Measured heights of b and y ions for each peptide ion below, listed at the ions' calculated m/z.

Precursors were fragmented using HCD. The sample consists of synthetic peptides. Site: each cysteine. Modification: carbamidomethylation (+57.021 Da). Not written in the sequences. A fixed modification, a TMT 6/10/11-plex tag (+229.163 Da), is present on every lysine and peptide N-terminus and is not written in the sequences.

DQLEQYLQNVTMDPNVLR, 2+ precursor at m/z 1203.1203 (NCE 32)
<pre>
• 175.119 10 [y1]
• 345.197 11 [b1]
• 473.256 9 [b2]
• 586.340 8 [b3]
• 598.367 100 [y5]
• 713.394 2 [y6]
• 715.382 13 [b4]
• 843.441 11 [b5]
• 844.435 9 [y7]
• 945.482 3 [y8]
• 1006.504 9 [b6]
• 1044.551 2 [y9]
• 1119.588 5 [b7]
• 1158.594 2 [y10]
• 1247.647 3 [b8]
• 1286.652 2 [y11]
• 1361.690 2 [b9]
</pre>

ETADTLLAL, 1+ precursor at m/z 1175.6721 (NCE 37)
<pre>
• 359.213 31 [b1]
• 460.260 22 [b2]
• 531.298 13 [b3]
• 646.325 100 [b4]
• 747.372 63 [b5]
• 860.456 34 [b6]
• 973.540 13 [b7]
• 1044.578 3 [b8]
</pre>

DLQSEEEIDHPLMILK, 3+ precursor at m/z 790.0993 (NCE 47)
<pre>
• 345.197 99 [b1]
• 367.246 3 [y4++]
• 376.276 100 [y1]
• 458.281 58 [b2]
• 489.360 76 [y2]
• 586.340 78 [b3]
• 602.444 34 [y3]
• 673.372 37 [b4]
• 713.338 4 [b10++]
• 733.484 32 [y4]
• 802.414 55 [b5]
• 846.568 9 [y5]
• 931.457 53 [b6]
• 943.621 14 [y6]
• 1060.500 44 [b7]
• 1173.584 5 [b8]
• 1288.611 23 [b9]
</pre>

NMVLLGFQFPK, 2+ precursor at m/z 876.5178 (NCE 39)
<pre>
• 344.213 41 [b1]
• 376.276 18 [y1]
• 448.266 4 [y5++]
• 473.328 100 [y2]
• 475.254 53 [b2]
• 574.322 53 [b3]
• 620.397 15 [y3]
• 687.406 34 [b4]
• 748.456 4 [y4]
• 800.490 13 [b5]
• 857.512 11 [b6]
• 895.524 2 [y5]
• 952.545 8 [y6]
• 1004.580 4 [b7]
• 1065.629 4 [y7]
• 1132.639 5 [b8]
• 1178.714 3 [y8]
• 1279.707 1 [b9]
</pre>

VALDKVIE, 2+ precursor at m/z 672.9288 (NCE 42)
<pre>
• 329.239 76 [b1]
• 400.276 54 [b2]
• 493.326 45 [b5++]
• 513.360 23 [b3]
• 542.860 38 [b6++]
• 599.402 13 [b7++]
• 628.387 100 [b4]
• 717.471 46 [y4]
• 832.498 17 [y5]
• 945.582 9 [y6]
• 1016.619 23 [y7]
</pre>

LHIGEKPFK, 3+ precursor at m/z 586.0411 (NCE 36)
<pre>
• 343.254 72 [b1]
• 376.276 51 [y1]
• 480.313 55 [b2]
• 489.331 38 [y4++]
• 523.344 8 [y2]
• 568.863 48 [b6++]
• 582.363 82 [y6++]
• 593.397 26 [b3]
• 617.390 3 [b7++]
• 620.397 88 [y3]
• 638.905 65 [y7++]
• 650.419 7 [b4]
• 690.924 7 [b8++]
• 707.435 100 [y8++]
• 779.461 25 [b5]
• 977.655 8 [y4]
• 1136.719 2 [b6]
• 1163.719 22 [y6]
• 1276.803 8 [y7]
</pre>